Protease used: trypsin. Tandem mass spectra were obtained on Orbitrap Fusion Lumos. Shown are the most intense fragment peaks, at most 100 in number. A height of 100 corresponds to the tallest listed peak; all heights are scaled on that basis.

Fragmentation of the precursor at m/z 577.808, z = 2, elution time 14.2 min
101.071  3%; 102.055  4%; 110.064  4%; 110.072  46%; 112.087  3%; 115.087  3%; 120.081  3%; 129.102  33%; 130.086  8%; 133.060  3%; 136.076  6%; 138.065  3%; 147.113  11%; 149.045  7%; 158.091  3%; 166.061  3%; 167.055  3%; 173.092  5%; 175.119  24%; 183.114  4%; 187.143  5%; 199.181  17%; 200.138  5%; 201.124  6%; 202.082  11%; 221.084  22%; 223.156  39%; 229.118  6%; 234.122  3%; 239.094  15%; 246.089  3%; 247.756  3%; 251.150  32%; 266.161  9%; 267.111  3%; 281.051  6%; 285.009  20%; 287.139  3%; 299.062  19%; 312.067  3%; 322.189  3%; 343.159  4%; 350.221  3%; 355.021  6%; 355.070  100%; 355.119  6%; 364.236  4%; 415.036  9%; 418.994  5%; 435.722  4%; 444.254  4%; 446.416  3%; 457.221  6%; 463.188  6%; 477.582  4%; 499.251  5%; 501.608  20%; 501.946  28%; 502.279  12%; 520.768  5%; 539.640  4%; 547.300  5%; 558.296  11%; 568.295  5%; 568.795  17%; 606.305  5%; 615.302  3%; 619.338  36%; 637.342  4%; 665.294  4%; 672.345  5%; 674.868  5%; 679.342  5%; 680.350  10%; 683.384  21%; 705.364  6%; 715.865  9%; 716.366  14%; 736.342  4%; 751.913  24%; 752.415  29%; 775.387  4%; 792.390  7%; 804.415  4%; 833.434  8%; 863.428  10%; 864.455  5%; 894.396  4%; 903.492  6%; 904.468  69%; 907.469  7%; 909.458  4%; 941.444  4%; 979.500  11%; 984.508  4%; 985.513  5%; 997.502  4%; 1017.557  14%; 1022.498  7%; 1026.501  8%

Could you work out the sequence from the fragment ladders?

Neutral precursor mass: 1153.601 Da, from m/z 577.808 at charge 2+.

The y ions, taken from the C-terminus, build up from water plus a proton (19.018):
y1 175.119: +156.101 = R
y 606.305: +431.186 = an unassigned stretch
y 705.364: +99.059 = V
y 833.434: +128.070 = Q
y 904.468: +71.034 = A
y 1017.557: +113.089 = L/I
Delta mass, final y ion to intact peptide (MH+): 137.05 = H

b ladder, read from the N-terminal end, beginning with a proton (1.007):
b2 251.150: +250.143 = a gap consistent with H + L/I
b3 322.189: +71.039 = A

Partial sequence: HLAQV(431.186 Da)R. Mass does not tell L from I, so L stands for either.

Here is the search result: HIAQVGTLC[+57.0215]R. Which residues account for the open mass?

431.186: GTLC[+57.0215], 431.184 by calculation
The whole peptide comes to 1153.603 Da, against 1153.601 measured.

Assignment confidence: 99%
Explained peaks: imm. Q 101.07; imm. H 110.07; imm. R-NH3 112.09; y(1)-NH3 158.09; y(1) 175.12; a(2) 223.16; b(2) 251.15; b(3) 322.19; y(5) 606.31; y(6) 705.36; y(7) 833.43; y(8) 904.47; y(9) 1017.56